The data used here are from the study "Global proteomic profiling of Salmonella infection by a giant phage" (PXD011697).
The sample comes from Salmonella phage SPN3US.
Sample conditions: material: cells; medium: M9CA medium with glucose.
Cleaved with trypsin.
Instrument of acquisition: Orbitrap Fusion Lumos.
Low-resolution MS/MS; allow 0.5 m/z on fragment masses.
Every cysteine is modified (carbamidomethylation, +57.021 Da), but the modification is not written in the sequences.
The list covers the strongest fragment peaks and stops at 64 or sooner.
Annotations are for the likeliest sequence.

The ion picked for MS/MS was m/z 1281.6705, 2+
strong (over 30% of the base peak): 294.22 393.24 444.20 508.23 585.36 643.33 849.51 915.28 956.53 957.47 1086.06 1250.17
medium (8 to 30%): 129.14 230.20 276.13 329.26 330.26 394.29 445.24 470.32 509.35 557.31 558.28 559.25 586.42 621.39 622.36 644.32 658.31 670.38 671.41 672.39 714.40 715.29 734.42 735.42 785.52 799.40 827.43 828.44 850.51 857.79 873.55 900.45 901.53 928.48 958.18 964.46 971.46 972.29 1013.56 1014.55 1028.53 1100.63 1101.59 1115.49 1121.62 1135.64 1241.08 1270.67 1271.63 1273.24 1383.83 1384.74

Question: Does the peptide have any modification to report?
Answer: Yes, the peptide has oxidation on M22.

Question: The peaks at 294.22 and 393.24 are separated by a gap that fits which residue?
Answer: Observed 99.02, residue mass 99.07, matched to valine (V).

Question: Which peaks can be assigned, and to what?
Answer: 129.14 -> y1-H2O, 276.13 -> y2-H2O, 294.22 -> y2, 393.24 -> y3, 394.29 -> y3 iso1, 470.32 -> b4, 508.23 -> y4, 509.35 -> y4 iso1, 557.31 -> a5, 585.36 -> b5, 586.42 -> b5 iso1, 621.39 -> y5, 622.36 -> y5 iso1, 714.40 -> b6, 715.29 -> b6 iso1, 734.42 -> y6, 799.40 -> a7, 827.43 -> b7, 828.44 -> b7 iso1, 849.51 -> y7, 850.51 -> y7 iso1, 915.28 -> b17++, 928.48 -> a8, 956.53 -> b8, 964.46 -> y8, 1013.56 -> b9, 1014.55 -> b9 iso1, 1086.06 -> b20++, 1100.63 -> b10, 1270.67 -> b12, 1271.63 -> b12 iso1, 1383.83 -> b13

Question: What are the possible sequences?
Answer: SLLRDEIEGSGILSKDDIIDVM[Oxidation]K
P(correct): 99%

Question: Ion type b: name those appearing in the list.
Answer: b4, b5, b6, b7, b8, b9, b10, b12, b13, b17 and b20.

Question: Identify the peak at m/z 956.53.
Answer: m/z 956.53, ion b8, the first 8 residues (SLLRDEIE), charge 1+.

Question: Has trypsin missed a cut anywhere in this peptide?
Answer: Count: 2. Location: after R4 and K15.

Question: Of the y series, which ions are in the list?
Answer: y2, y3, y4, y5, y6, y7 and y8.